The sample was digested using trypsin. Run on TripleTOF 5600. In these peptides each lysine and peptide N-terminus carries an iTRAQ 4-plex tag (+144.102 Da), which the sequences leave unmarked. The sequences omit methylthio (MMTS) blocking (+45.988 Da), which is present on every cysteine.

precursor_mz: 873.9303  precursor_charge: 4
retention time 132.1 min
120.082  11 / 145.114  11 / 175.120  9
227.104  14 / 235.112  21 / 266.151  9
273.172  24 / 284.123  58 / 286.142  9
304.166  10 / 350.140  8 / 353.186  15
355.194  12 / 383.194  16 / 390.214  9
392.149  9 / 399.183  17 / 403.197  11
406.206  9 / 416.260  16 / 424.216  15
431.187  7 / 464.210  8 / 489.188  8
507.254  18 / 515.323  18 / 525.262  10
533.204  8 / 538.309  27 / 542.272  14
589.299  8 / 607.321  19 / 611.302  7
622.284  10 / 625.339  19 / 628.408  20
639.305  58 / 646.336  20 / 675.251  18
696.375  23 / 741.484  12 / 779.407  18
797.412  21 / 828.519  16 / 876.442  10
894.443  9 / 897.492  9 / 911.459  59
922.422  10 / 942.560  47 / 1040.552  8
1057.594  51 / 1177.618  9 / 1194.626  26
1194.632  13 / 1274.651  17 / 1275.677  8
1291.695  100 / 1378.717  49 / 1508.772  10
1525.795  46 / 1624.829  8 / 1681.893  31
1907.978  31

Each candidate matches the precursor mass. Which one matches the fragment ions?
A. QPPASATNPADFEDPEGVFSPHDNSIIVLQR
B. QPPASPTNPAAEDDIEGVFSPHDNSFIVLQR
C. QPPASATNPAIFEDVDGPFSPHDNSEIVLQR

Option A.

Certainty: very high
Fragment annotation:
* 175.120 = y1
* 416.260 = y3
* 515.323 = y4
* 628.408 = y5
* 741.484 = y6
* 828.519 = y7
* 942.560 = y8
* 1057.594 = y9
* 1194.632 = y10
* 1291.695 = y11
* 1378.717 = y12
* 1525.795 = y13
* 1681.893 = y15
* 1907.978 = y17
* 273.172 = b1
* 538.309 = b4
* 625.339 = b5
* 696.375 = b6
* 797.412 = b7
* 911.459 = b8
* 1040.552 = y9-NH3
* 1177.618 = y10-NH3
* 1274.651 = y11-NH3
* 1508.772 = y13-NH3
* 353.186 = b2-NH3
* 607.321 = b5-H2O
* 779.407 = b7-H2O
* 894.443 = b8-NH3
* 284.123 = PAD internal
* 350.140 = PHD internal
* 424.216 = PPASA internal
* 431.187 = PADF internal
* 525.262 = PPASAT internal
* 675.251 = PADFED internal
* 120.082 = imm F